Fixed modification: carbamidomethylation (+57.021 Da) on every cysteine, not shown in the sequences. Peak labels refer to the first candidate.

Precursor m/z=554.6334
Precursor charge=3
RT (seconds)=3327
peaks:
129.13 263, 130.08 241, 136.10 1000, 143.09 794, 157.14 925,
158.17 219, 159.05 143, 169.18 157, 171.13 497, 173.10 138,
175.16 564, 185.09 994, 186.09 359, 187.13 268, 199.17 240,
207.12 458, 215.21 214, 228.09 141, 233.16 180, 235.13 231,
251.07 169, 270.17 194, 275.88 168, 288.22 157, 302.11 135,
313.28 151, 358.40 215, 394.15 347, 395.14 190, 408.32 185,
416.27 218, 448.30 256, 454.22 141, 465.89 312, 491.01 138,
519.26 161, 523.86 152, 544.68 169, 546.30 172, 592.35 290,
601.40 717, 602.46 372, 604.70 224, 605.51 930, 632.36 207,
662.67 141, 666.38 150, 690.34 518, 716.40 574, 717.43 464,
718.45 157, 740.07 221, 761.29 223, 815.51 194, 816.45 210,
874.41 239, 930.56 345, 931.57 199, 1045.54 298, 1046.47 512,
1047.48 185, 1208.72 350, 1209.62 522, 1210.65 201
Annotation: 175.16 is y1+ +R, 416.27 is y3+ +LQ, 601.40 is y5+ +GK, 716.40 is y6+ +D, 815.51 is y7+ +V, 408.32 is y7++, 930.56 is y8+ +D, 465.89 is y8++, 1045.54 is y9+ +D, 1208.72 is y10+ +Y, 604.70 is y10++, 690.34 is y12++ +GI, 185.09 is b2+ +LA, 454.22 is b5+ +VGI, 313.28 is a4+, 157.14 is a2+ or y1-H2O+, 136.10 is Imm-Y, 602.46 is y5+ M+1, 931.57 is y8+ M+1
Rank 1: LAVGIYDDVDGKLQR, very strong, 99%
Monoisotopic mass: 1660.8784 Da | Precursor mass error: -0.0 ppm | Matched intensity: 41% | Bonds covered: 10 of 14 | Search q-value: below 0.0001 | Protein: Aminopeptidase N (MSMEI_4573, I7FI17) | Organism: Mycolicibacterium smegmatis

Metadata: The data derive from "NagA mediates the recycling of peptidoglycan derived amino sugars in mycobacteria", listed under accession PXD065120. The analysed material came from Mycolicibacterium smegmatis. Protease: trypsin. MS used: Orbitrap Fusion. Fragment m/z values are accurate only to about 0.5.